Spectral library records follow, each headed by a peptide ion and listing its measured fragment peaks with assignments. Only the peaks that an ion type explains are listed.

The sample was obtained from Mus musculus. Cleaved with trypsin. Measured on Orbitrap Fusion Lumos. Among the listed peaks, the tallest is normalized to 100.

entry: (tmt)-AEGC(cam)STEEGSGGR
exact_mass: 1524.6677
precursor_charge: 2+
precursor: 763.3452
mz: [158.093, 175.119, 230.171, 273.212, 301.207, 402.255, 433.216, 562.259, 734.331, 879.383, 964.426, 1096.424]
y: [50.5, 66.6, 100.0, 41.0, 49.4, 42.3, 47.2, 40.3, 28.1, 25.7, 35.7, 25.6]
ion: ["y1-17", "y1", "intact tag", "a1", "b1", "a2", "y5", "y6", "b5", "y9", "b7", "y11"]
Match confidence: 99%